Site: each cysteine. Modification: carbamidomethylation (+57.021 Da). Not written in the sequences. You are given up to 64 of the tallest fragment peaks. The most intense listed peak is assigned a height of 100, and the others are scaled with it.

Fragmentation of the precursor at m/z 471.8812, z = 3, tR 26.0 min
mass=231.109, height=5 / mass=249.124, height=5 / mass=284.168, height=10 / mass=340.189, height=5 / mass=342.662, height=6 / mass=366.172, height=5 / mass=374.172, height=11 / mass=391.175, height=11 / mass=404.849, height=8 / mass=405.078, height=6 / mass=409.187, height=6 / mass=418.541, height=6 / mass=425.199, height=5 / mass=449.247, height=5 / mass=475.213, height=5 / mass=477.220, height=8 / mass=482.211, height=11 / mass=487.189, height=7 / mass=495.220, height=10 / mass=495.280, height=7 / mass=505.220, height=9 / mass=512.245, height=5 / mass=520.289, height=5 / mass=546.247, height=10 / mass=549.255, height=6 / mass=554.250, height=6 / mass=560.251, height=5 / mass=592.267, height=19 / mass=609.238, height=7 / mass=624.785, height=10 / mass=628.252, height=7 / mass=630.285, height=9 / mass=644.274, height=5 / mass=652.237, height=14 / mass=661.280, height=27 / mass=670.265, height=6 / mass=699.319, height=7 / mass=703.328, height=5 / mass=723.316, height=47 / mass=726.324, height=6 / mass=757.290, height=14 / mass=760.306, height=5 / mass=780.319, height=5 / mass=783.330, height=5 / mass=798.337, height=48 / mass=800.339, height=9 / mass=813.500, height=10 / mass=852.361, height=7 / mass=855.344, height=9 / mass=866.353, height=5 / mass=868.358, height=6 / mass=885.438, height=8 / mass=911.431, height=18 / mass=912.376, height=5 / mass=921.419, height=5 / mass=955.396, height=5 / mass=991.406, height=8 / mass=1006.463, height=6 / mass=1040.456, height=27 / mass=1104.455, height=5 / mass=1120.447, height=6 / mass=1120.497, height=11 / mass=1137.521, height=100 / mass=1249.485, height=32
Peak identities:
1137.521: y9
798.337: y6
723.316: PELHDM internal
1040.456: y8
661.280: y5
911.431: y7
1120.497: y9-NH3
374.172: b3
624.785: y10-H2O++
546.247: y4
495.220: ELHD internal
284.168: y2
249.124: a2
340.189: PEL internal
780.319: y6-H2O
560.251: y9-H2O++
Best hit: FEPELHDMMHK (prob. 99%)
Modifications: none | Formula: C62H92N16O18S2 | Theoretical neutral mass: 1412.6217 Da | Precursor mass error: +0.1 ppm | Cleavages seen: 7 of 10 | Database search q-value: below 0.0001 | Measured neutral mass: 1412.622 Da | Stretches of unproven order: F1-E2, H10-K11

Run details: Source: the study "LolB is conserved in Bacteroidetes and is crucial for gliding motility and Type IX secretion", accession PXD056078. The sample material stems from Flavobacterium johnsoniae. Enzyme: trypsin. The instrument used was timsTOF Pro.